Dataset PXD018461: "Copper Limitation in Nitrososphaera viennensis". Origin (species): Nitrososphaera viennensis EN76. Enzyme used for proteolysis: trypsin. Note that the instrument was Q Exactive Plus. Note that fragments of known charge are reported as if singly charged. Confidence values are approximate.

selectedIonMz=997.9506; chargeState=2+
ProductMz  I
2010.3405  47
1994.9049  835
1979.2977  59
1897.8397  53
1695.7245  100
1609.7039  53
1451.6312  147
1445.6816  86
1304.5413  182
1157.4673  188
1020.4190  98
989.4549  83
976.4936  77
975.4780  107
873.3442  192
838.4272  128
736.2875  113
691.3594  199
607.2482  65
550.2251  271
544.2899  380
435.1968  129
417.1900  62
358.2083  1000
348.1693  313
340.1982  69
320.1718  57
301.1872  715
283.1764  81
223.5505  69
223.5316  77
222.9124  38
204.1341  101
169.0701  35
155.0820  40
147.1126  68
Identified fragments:
  358.2083 y4
  1994.9049 parent
  301.1872 y3
  544.2899 y5
  348.1693 b3
  550.2251 b5
  691.3594 y6
  873.3442 b8
  1157.4673 b10
  1304.5413 b11
  1451.6312 b12
  435.1968 b4
  838.4272 y7
  736.2875 b7
  975.4780 y8
  204.1341 y2
  1020.4190 b9
  1445.6816 y12
  989.4549 parent-NH3²⁺
  283.1764 y3-H2O
  340.1982 y4-H2O
  147.1126 y1
  607.2482 b6
  417.1900 b4-H2O
  320.1718 a3
  155.0820 internal GP
Likeliest peptide: IN[Ammonia-loss]HSDGEHFHFFWGPGK
Certainty: 70%
Competing matches: n/a